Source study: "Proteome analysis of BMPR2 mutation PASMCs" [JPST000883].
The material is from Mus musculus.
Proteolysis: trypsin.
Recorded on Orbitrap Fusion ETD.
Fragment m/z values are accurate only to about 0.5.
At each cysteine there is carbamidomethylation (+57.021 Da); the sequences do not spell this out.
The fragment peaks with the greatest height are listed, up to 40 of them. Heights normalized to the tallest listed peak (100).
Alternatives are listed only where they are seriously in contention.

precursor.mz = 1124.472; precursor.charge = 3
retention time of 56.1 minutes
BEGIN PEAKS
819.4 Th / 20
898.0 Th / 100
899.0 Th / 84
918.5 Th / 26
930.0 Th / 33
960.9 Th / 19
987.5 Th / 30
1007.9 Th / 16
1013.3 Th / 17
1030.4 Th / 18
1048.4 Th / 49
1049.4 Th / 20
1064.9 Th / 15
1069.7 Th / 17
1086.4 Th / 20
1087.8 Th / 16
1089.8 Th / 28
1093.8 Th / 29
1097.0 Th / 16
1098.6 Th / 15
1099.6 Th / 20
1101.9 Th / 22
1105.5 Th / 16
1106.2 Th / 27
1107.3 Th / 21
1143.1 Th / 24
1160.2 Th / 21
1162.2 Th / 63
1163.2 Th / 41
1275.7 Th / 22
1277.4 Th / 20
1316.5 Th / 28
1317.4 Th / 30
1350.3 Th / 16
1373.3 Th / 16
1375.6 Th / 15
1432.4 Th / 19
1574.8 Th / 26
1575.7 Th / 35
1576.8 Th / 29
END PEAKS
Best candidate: VCELDESNTPMCVCQDPTSCPAPIGEFEK isolated at M+1 (45%); alternatively VCELDESN(+0.98)TPMCVCQDPTSCPAPIGEFEK (5%); alternatively VCELDESNTPMCVCQ(+0.98)DPTSCPAPIGEFEK (5%); alternatively other (45%)
Neutral mass: 3370.394 Da (M+1 peak)
Peak assignments under the best match:
BEGIN PEAKS
819.4 Th / 20 y7
898.0 Th / 100 unknown
899.0 Th / 84 unknown
918.5 Th / 26 y16²⁺
930.0 Th / 33 unknown
960.9 Th / 19 b16-H2O²⁺
987.5 Th / 30 y9
1007.9 Th / 16 unknown
1013.3 Th / 17 unknown
1030.4 Th / 18 b9-H2O
1048.4 Th / 49 b9 or y18²⁺
1049.4 Th / 20 unknown
1064.9 Th / 15 unknown
1069.7 Th / 17 unknown
1086.4 Th / 20 unknown
1087.8 Th / 16 unknown
1089.8 Th / 28 unknown
1093.8 Th / 29 unknown
1097.0 Th / 16 unknown
1098.6 Th / 15 unknown
1099.6 Th / 20 unknown
1101.9 Th / 22 unknown
1105.5 Th / 16 unknown
1106.2 Th / 27 unknown
1107.3 Th / 21 unknown
1143.1 Th / 24 unknown
1160.2 Th / 21 unknown
1162.2 Th / 63 y20²⁺
1163.2 Th / 41 unknown
1275.7 Th / 22 unknown
1277.4 Th / 20 unknown
1316.5 Th / 28 unknown
1317.4 Th / 30 unknown
1350.3 Th / 16 unknown
1373.3 Th / 16 unknown
1375.6 Th / 15 unknown
1432.4 Th / 19 unknown
1574.8 Th / 26 unknown
1575.7 Th / 35 unknown
1576.8 Th / 29 unknown
END PEAKS